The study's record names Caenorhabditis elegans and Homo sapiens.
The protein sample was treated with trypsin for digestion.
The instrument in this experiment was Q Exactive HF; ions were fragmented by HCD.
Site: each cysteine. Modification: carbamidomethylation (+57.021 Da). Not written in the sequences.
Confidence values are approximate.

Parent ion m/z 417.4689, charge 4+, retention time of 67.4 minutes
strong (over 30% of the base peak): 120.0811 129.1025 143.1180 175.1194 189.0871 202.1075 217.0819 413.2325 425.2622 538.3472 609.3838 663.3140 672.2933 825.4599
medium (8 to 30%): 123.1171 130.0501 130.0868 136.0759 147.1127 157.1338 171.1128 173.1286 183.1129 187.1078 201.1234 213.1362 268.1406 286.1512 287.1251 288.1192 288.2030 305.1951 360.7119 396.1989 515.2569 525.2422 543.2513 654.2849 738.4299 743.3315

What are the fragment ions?
175.1194 is y1 +R | 288.2030 is y2 +L | 425.2622 is y3 +H | 213.1362 is y3^2 | 538.3472 is y4 +I | 609.3838 is y5 +A | 305.1951 is y5^2 | 738.4299 is y6 +E | 825.4599 is y7 +S | 413.2325 is y7^2 | 286.1512 is b2 +ER | 543.2513 is b4 +QE | 672.2933 is b5 +E | 743.3315 is b6 +A | 360.7119 is y6-H2O^2 | 268.1406 is b2-H2O | 396.1989 is b3-H2O | 525.2422 is b4-H2O | 654.2849 is b5-H2O | 515.2569 is a4 | 143.1180 is int(AV-CO) | 171.1128 is int(AV) | 187.1078 is int(VS) | 189.0871 is int(SE-CO) | 217.0819 is int(SE) | 288.1192 is int(SEA)

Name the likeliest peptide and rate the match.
{"ERQEEAVSEAIHLR": 0.99}

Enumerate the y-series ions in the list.
y1, y2, y3, y4, y5, y6 and y7.

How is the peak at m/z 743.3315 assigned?
m/z 743.3315 represents b6, namely the first 6 residues (ERQEEA), charge 1+.